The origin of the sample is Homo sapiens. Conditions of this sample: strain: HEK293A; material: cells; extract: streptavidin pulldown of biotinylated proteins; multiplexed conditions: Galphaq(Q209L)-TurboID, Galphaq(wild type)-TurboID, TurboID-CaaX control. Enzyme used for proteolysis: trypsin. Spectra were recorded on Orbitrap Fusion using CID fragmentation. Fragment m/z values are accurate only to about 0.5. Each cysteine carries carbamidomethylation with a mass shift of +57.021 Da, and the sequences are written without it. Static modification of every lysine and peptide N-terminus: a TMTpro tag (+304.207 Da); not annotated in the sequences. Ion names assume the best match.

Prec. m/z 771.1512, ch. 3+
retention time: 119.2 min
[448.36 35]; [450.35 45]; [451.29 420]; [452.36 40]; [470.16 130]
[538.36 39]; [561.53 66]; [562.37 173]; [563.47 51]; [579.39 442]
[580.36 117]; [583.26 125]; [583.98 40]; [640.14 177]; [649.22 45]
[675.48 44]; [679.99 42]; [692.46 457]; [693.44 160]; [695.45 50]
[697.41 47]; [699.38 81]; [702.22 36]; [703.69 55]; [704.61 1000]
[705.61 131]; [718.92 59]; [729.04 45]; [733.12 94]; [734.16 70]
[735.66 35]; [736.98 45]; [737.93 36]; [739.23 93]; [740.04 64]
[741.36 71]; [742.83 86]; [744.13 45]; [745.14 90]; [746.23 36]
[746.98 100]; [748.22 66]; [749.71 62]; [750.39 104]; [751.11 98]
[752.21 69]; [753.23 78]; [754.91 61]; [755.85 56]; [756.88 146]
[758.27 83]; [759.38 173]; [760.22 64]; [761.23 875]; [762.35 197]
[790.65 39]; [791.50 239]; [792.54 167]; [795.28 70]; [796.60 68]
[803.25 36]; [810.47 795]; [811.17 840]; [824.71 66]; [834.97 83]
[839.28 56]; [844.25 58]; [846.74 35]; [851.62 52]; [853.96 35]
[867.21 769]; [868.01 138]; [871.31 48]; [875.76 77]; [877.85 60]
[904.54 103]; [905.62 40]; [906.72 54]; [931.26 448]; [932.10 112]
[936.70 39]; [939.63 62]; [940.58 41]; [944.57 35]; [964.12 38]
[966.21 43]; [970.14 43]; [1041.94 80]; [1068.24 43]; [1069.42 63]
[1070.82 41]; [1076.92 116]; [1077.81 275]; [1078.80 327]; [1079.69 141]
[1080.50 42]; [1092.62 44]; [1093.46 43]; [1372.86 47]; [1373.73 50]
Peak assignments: y1 = 451.29; y2 = 579.39; y3 = 692.46; y4 = 791.50; y5 = 904.54; y9 = 1372.86; b3 = 939.63; b5²⁺ = 583.26; b6²⁺ = 640.14; b7²⁺ = 704.61; b8²⁺ = 761.23; b10²⁺ = 867.21; b11²⁺ = 931.26; y2-NH3 = 562.37; b9²⁺ or a2 = 810.47; y1+i = 452.36; y2-NH3+i = 563.47; y2+i = 580.36; y3+i = 693.44; y5+i = 905.62; b3+i = 940.58; y9+i = 1373.73
Hits:
1) KTTPELEIVLQK 0.99
Elemental formula: C87[13C]21H186N18[15N]6O29 | Calculated monoisotopic mass: 2310.4344 Da | Mass error: -1.1 ppm | Intensity explained: 50% | Protein's organism: Homo sapiens | Precursor neutral mass: 2310.432 Da